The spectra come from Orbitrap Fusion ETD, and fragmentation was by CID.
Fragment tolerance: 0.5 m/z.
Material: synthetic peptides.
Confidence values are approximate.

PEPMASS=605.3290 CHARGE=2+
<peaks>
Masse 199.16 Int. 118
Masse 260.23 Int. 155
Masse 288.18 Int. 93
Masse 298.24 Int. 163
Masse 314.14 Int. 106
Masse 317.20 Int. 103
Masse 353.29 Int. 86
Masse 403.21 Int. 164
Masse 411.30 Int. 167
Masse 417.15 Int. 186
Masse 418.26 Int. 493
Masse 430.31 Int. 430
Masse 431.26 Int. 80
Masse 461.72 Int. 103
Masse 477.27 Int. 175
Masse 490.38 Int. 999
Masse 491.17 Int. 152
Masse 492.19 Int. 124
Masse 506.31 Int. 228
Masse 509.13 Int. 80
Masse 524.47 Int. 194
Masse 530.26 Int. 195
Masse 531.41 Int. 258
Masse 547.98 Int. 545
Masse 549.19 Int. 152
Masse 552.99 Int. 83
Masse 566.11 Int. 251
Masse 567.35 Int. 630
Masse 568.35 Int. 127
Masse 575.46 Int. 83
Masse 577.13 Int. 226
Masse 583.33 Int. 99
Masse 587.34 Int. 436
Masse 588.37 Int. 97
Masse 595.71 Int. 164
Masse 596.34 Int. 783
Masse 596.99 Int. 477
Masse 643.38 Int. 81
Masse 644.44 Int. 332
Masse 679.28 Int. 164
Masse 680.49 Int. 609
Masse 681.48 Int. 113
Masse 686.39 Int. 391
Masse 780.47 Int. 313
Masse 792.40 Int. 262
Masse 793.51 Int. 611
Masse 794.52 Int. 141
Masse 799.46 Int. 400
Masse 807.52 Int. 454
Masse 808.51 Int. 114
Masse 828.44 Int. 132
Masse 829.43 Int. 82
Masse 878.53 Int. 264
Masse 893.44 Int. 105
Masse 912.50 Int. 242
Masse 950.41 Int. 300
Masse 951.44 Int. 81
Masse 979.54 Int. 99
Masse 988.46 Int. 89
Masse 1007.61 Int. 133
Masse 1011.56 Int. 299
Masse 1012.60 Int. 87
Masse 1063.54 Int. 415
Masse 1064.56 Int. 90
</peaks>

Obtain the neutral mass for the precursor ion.
1208.643 Da. Working: subtract the proton mass 1.00728 from the m/z, then multiply by 2.

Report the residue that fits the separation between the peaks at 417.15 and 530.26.
Measured gap 113.11 versus residue mass 113.08: a match to leucine or isoleucine (L/I).

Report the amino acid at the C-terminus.
Lysine, K.

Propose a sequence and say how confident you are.
DDGELLHGILK [99%]

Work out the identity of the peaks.
y2 at 260.23, b3 at 288.18, b4 at 417.15, y4 at 430.31, y4 13C at 431.26, y9++ at 490.38, b5 at 530.26, y10++ at 547.98, y5 at 567.35, y5 13C at 568.35, parent-H2O++ at 596.34, b6 at 643.38, y6 at 680.49, y6 13C at 681.48, b7 at 780.47, y7 at 793.51, y7 13C at 794.52, b9 at 950.41, b9 13C at 951.44, y9 at 979.54, b10 at 1063.54, b10 13C at 1064.56

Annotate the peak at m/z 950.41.
m/z 950.41 is identified as b9, representing the first 9 residues (DDGELLHGI), charge 1+.

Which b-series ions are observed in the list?
b3, b4, b5, b6, b7, b9 and b10.

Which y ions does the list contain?
y2, y4, y5, y6, y7, y9 and y10.

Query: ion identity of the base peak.
The peak at m/z 490.38 is y9++: the last 9 residues (GELLHGILK), charge 2+.